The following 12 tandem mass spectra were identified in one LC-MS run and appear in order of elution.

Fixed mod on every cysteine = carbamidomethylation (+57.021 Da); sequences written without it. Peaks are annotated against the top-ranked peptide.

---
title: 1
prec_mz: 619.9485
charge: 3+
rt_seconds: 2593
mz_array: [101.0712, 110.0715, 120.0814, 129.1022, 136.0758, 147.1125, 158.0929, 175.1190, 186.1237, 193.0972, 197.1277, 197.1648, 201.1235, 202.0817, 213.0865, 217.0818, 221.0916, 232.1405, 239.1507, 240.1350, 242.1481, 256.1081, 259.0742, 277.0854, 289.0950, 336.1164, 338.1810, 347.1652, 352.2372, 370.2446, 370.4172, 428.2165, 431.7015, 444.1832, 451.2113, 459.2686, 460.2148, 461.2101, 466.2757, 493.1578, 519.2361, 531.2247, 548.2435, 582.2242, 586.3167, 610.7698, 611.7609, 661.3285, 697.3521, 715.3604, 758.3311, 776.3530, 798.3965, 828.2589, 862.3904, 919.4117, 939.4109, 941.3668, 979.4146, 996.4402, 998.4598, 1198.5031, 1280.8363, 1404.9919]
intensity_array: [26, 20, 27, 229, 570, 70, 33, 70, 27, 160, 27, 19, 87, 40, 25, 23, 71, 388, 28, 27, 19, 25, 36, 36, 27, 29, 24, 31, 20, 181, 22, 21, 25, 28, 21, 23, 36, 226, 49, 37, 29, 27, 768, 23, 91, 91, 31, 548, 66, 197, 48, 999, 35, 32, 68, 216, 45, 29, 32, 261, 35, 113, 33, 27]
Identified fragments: 175.1190 y1; 232.1405 y2; 347.1652 y3; 461.2101 y4; 548.2435 y5; 661.3285 y6; 776.3530 y7; 939.4109 y8; 996.4402 y9; 370.2446 b3; 586.3167 b5; 715.3604 b6; 862.3904 b7; 431.7015 b7^2+; 919.4117 b8; 460.2148 b8^2+; 158.0929 y1-NH3; 444.1832 y4-NH3; 531.2247 y5-NH3; 758.3311 y7-H2O; 979.4146 y9-NH3; 239.1507 b2-H2O; 240.1350 b2-NH3; 352.2372 b3-H2O; 697.3521 b6-H2O; 798.3965 b7-CH4SO; 451.2113 b8-H2O^2+; 193.0972 GY-CO internal; 201.1235 LS internal; 202.0817 SN internal; 217.0818 TD internal; 221.0916 GY internal; 242.1481 QI internal; 259.0742 EM[Oxidation]-H2O internal; 277.0854 EM[Oxidation] internal; 336.1164 GYD internal; 493.1578 TDEM[Oxidation] internal; 101.0712 immonium Q; 136.0758 immonium Y
Potential peptides: {"KQITDEM[Oxidation]GYDLSNDGR": 0.99}

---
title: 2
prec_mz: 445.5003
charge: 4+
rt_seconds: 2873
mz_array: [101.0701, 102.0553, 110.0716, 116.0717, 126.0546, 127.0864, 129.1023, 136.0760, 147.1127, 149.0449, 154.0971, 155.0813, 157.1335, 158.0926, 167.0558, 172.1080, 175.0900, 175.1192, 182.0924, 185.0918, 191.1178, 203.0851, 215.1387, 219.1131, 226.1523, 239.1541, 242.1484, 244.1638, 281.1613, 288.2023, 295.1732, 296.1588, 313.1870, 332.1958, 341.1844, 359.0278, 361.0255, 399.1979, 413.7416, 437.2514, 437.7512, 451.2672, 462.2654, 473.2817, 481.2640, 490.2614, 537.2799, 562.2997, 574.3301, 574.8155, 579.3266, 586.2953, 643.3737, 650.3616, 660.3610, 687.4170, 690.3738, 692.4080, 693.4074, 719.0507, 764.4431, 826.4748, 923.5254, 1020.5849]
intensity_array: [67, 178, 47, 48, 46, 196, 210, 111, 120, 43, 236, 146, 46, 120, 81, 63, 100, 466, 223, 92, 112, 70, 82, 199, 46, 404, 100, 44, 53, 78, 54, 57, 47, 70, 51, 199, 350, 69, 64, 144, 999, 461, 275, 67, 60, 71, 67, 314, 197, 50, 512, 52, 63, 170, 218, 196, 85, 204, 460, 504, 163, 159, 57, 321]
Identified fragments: 147.1127 y1; 244.1638 y2; 826.4748 y7; 413.7416 y7^2+; 923.5254 y8; 462.2654 y8^2+; 1020.5849 y9; 219.1131 b2; 332.1958 b3; 129.1023 y1-H2O; 226.1523 y2-H2O; 191.1178 a2; 101.0701 immonium Q; 102.0553 immonium E
Potential peptides: {"AFLAQEVPPPDKNKPK": 0.90}

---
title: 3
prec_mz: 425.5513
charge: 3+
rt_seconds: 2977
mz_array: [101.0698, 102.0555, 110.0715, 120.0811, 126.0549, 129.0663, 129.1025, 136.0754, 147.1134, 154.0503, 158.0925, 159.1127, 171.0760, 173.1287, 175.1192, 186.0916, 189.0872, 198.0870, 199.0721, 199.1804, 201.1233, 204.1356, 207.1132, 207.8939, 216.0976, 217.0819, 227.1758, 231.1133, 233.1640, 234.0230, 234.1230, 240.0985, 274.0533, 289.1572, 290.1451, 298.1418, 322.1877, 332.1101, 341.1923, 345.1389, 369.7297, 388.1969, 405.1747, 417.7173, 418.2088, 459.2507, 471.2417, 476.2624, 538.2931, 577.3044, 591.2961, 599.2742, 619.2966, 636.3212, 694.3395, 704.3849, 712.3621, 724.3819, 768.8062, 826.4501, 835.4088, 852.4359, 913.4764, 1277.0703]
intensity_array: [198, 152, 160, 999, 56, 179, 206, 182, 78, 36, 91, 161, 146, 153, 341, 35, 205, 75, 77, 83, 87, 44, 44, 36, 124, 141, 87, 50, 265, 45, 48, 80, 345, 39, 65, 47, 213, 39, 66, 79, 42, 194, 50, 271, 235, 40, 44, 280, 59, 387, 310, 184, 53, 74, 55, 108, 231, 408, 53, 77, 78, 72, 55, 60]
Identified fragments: 147.1134 y1; 204.1356 y2; 341.1923 y3; 599.2742 y5; 712.3621 y6; 216.0976 b2; 129.1025 y1-H2O; 694.3395 y6-H2O; 198.0870 b2-H2O; 199.0721 b2-NH3; 102.0555 immonium E; 110.0715 immonium H; 120.0811 immonium F
Potential peptides: {"TNFSLLEEHGK": 0.99}

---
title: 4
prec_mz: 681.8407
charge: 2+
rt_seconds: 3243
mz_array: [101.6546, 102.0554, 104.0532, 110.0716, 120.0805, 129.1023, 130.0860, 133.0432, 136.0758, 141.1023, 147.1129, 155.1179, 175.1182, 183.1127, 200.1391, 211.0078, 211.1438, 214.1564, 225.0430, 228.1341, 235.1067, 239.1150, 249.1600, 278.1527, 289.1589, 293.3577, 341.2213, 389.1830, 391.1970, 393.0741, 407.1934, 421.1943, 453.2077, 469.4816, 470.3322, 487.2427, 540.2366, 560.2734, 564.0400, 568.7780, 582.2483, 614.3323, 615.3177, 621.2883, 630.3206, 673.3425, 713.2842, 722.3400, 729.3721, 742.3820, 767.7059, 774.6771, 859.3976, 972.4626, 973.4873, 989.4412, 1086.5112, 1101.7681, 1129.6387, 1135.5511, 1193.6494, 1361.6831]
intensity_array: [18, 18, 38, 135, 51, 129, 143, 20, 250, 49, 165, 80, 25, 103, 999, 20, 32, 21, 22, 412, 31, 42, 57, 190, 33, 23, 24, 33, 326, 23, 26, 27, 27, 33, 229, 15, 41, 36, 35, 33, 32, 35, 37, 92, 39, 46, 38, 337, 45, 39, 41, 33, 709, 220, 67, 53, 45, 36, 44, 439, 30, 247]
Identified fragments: 147.1129 y1; 278.1527 y2; 407.1934 y3; 621.2883 y5; 722.3400 y6; 859.3976 y7; 972.4626 y8; 1135.5511 y9; 228.1341 b2; 391.1970 b3; 742.3820 b6; 129.1023 y1-H2O; 130.0860 y1-NH3; 389.1830 y3-H2O; 421.1943 y7-H2O^2+; 200.1391 a2; 239.1150 HT internal; 453.2077 HTVD internal; 102.0554 immonium E; 104.0532 immonium M; 110.0716 immonium H; 136.0758 immonium Y
Potential peptides: {"NIYIHTVDEMK": 0.99}

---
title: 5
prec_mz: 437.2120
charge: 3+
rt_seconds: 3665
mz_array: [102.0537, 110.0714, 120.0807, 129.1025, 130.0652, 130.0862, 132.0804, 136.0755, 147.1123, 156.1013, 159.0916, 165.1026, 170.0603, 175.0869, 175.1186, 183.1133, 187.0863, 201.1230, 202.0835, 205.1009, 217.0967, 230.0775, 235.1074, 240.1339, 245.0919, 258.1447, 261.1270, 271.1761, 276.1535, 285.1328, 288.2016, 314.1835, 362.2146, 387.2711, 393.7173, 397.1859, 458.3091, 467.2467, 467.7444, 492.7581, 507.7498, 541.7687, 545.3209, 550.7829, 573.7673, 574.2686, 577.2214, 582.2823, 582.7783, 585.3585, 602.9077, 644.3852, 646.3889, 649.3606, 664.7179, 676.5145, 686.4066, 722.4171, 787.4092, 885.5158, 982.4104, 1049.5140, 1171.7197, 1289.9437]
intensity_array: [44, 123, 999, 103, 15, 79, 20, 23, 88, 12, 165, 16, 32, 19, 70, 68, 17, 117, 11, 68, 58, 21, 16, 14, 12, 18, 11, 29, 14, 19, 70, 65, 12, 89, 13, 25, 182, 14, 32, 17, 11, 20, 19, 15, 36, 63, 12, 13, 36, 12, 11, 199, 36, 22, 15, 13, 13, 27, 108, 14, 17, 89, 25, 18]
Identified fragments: 147.1123 y1; 276.1535 y2; 649.3606 y5; 393.7173 y6^2+; 467.2467 y7^2+; 129.1025 y1-H2O; 130.0862 y1-NH3; 258.1447 y2-H2O; 585.3585 y5-CH4SO; 722.4171 y6-CH4SO; 245.0919 b2-NH3; 102.0537 immonium E; 110.0714 immonium H; 120.0807 immonium F
Potential peptides: {"FNDFHLM[Oxidation]LEK": 0.98}

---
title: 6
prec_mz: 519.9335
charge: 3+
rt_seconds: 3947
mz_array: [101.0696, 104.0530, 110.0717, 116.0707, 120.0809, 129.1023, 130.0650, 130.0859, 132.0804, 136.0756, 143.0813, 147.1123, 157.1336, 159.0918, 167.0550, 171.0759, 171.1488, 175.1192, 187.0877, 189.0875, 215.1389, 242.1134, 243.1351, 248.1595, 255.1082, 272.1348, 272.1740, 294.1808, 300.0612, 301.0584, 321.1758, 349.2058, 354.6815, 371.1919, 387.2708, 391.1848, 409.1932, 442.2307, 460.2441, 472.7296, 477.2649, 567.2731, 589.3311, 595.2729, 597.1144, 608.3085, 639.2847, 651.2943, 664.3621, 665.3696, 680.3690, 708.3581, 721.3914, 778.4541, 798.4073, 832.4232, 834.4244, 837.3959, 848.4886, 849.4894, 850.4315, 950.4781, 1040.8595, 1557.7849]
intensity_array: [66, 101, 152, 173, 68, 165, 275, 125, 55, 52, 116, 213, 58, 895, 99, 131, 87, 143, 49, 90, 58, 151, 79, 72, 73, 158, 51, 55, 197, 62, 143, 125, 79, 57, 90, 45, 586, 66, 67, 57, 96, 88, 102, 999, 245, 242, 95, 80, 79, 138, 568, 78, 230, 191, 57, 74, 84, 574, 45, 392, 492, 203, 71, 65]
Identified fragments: 147.1123 y1; 248.1595 y2; 349.2058 y3; 477.2649 y4; 608.3085 y5; 721.3914 y6; 850.4315 y7; 272.1348 b2; 409.1932 b3; 595.2729 b4; 708.3581 b5; 354.6815 b5^2+; 837.3959 b6; 950.4781 b7; 129.1023 y1-H2O; 130.0859 y1-NH3; 116.0707 y2-NH3^2+; 460.2441 y4-NH3; 832.4232 y7-H2O; 255.1082 b2-NH3; 391.1848 b3-H2O; 567.2731 a4; 1557.7849 prec; 215.1389 IE-CO internal; 243.1351 IE internal; 101.0696 immonium Q; 104.0530 immonium M; 110.0717 immonium H; 159.0918 immonium W
Potential peptides: {"DRHWIELMQTTK": 0.99}

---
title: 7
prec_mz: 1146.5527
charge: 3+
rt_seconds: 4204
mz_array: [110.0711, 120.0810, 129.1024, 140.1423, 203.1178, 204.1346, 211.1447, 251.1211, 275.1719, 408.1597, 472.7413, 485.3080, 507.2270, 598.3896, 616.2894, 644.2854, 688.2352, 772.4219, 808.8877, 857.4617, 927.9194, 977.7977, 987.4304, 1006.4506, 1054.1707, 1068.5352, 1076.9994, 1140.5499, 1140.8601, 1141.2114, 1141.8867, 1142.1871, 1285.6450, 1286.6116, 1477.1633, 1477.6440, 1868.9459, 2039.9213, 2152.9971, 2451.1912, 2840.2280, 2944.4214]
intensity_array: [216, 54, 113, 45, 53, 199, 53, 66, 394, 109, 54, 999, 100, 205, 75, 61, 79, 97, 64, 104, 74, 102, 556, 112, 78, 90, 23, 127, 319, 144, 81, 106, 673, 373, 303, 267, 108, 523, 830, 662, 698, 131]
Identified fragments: 204.1346 y2; 275.1719 y3; 485.3080 y5; 598.3896 y6; 857.4617 y9; 1285.6450 y13; 2451.1912 y24; 408.1597 b3; 507.2270 b4; 644.2854 b5; 987.4304 b8; 808.8877 b14^2+; 2039.9213 b18; 2152.9971 b19; 1076.9994 b19^2+; 2840.2280 b26; 1477.1633 b27^2+; 129.1024 y1-H2O; 251.1211 a2; 616.2894 a5; 1140.5499 prec-H2O^3+; 1140.8601 prec-NH3^3+; 211.1447 LP internal; 110.0711 immonium H; 120.0810 immonium F
Potential peptides: {"FMEVHTNQPGLQFSTANHLPSEDGSDIPIAGK": 0.90}

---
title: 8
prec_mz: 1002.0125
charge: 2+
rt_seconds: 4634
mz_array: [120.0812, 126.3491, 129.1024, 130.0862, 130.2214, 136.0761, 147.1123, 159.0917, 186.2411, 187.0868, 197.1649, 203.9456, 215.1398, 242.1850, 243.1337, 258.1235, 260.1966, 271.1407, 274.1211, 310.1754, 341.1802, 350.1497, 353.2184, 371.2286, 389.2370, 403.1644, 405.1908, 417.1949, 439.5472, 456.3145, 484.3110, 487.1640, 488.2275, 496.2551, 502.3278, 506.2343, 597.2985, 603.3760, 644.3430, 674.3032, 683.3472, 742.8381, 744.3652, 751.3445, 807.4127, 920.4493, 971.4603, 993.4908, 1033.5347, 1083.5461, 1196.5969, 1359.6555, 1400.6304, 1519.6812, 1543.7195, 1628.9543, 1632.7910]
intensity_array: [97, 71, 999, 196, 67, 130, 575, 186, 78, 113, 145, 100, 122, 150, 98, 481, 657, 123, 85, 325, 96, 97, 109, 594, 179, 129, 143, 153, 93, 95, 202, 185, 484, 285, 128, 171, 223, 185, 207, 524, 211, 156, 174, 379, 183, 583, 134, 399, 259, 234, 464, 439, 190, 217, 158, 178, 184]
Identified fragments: 147.1123 y1; 260.1966 y2; 389.2370 y3; 502.3278 y4; 603.3760 y5; 920.4493 y8; 1033.5347 y9; 1196.5969 y10; 1359.6555 y11; 1519.6812 y12; 1632.7910 y13; 242.1850 b2; 371.2286 b3; 484.3110 b4; 644.3430 b5; 807.4127 b6; 1083.5461 b8; 1400.6304 b11; 751.3445 b12^2+; 129.1024 y1-H2O; 130.0862 y1-NH3; 353.2184 b3-H2O; 742.8381 b12-NH3^2+; 456.3145 a4; 993.4908 prec-NH3^2+; 215.1398 TI internal; 243.1337 LE internal; 274.1211 LC internal; 403.1644 ELC internal; 487.1640 CYY internal; 136.0761 immonium Y
Potential peptides: {"KLELCYYLSDDTIEIK": 0.90}

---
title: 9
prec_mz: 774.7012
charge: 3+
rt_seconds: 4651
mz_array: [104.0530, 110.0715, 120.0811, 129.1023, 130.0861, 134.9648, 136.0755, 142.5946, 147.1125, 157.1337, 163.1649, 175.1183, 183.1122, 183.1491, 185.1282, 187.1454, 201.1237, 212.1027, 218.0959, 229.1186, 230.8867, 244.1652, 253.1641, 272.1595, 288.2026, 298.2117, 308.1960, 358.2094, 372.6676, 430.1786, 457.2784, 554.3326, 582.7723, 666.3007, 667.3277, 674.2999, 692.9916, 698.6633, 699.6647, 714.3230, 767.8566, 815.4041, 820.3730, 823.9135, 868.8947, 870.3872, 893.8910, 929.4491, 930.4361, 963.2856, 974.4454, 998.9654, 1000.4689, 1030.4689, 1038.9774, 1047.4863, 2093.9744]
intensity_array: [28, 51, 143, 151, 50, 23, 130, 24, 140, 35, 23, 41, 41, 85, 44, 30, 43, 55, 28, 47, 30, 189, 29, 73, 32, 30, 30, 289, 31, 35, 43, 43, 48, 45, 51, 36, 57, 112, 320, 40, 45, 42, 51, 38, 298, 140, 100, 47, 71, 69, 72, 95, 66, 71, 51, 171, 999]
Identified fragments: 147.1125 y1; 358.2094 y3; 582.7723 y9^2+; 820.3730 y13^2+; 893.8910 y14^2+; 998.9654 y16^2+; 2093.9744 y17; 1047.4863 y17^2+; 698.6633 y17^3+; 229.1186 b2; 129.1023 y1-H2O; 130.0861 y1-NH3; 1038.9774 y17-NH3^2+; 974.4454 b16-NH3^2+; 201.1237 a2; 212.1027 PN internal; 308.1960 PPL internal; 457.2784 PLFV internal; 554.3326 PPLFV internal; 104.0530 immonium M; 120.0811 immonium F
Potential peptides: {"LDPPLFVTCDMEQFRDPNK": 0.90}

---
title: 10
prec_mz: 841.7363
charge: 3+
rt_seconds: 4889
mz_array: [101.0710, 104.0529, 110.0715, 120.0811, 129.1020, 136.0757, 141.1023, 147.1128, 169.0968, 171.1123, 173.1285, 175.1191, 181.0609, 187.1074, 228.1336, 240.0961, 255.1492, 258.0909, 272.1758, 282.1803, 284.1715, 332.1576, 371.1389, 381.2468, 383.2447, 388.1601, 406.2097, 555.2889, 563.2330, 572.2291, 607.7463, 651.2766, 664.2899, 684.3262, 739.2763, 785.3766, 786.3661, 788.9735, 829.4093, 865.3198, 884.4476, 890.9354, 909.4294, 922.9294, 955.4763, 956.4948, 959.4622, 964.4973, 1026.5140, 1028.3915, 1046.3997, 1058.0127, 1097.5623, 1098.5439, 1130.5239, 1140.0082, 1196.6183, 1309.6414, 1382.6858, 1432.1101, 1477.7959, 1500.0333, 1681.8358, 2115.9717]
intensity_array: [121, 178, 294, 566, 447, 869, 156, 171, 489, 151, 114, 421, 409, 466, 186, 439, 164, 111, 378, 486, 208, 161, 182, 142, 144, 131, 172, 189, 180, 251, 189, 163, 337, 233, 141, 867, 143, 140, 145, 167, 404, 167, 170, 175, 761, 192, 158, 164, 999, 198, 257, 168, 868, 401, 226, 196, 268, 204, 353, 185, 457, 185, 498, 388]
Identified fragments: 147.1128 y1; 284.1715 y2; 383.2447 y3; 555.2889 y5; 684.3262 y6; 785.3766 y7; 884.4476 y8; 955.4763 y9; 1026.5140 y10; 1097.5623 y11; 1196.6183 y12; 1477.7959 y15; 388.1601 b3; 1046.3997 b8; 129.1020 y1-H2O; 240.0961 b2-NH3; 371.1389 b3-NH3; 865.3198 b7-H2O; 1028.3915 b8-H2O; 101.0710 a1; 141.1023 PA-CO internal; 169.0968 PA internal; 171.1123 VA internal; 282.1803 PAL internal; 332.1576 YPA internal; 381.2468 PALV internal; 104.0529 immonium M; 110.0715 immonium H; 120.0811 immonium F; 136.0757 immonium Y
Potential peptides: {"QQMCSTFYPALVAAAVTEGDVHK": 0.99}

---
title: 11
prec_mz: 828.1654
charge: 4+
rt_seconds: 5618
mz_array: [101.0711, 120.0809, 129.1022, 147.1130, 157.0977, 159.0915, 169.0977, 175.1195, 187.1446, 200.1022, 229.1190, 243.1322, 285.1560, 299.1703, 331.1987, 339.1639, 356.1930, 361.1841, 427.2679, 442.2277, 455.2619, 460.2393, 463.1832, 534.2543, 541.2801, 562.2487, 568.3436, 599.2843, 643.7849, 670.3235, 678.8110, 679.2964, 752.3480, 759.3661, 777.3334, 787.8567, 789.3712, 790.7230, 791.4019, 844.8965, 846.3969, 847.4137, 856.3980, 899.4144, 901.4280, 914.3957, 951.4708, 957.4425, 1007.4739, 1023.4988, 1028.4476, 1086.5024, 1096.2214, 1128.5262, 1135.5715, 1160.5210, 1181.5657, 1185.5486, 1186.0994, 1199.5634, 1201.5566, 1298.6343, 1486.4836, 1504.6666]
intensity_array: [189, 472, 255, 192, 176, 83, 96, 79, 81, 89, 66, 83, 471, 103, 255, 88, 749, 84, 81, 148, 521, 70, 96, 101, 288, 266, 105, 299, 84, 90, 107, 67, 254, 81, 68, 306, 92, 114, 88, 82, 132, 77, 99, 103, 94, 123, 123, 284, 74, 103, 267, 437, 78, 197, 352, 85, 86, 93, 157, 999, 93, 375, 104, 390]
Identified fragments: 175.1195 y1; 361.1841 y3; 777.3334 y7; 914.3957 y8; 678.8110 y13^2+; 752.3480 y14^2+; 787.8567 y15^2+; 951.4708 y18^2+; 790.7230 y23^3+; 463.1832 b4; 562.2487 b5; 1128.5262 y22-NH3^2+; 534.2543 a5; 120.0809 immonium F
Potential peptides: {"EGEFVPAPLPGNTVTLIAFAGNSLHVDSDEGR": 0.90}

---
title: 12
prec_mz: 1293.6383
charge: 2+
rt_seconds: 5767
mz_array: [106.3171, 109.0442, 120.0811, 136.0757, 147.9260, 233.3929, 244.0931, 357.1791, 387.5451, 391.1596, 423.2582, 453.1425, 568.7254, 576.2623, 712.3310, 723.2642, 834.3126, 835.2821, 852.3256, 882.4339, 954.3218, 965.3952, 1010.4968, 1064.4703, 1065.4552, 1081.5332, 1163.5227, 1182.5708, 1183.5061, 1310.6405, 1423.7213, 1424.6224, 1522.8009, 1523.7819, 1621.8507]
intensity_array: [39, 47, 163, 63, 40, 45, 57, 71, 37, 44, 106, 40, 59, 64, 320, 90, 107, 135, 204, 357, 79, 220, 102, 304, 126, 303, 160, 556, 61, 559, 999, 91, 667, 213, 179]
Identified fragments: 423.2582 y3; 712.3310 y5; 882.4339 y7; 1010.4968 y8; 1081.5332 y9; 1182.5708 y10; 1310.6405 y11; 1423.7213 y12; 1522.8009 y13; 1621.8507 y14; 391.1596 b4; 723.2642 b7; 852.3256 b8; 965.3952 b9; 1064.4703 b10; 1163.5227 b11; 834.3126 b8-H2O; 835.2821 b8-NH3; 244.0931 NE internal; 453.1425 CEY internal; 120.0811 immonium F; 136.0757 immonium Y
Potential peptides: {"AGFDSMNELVVIQTAQGLCEYIK": 0.99}

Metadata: Species: Drosophila melanogaster. Digestion protease: trypsin. Spectrometer: Q Exactive.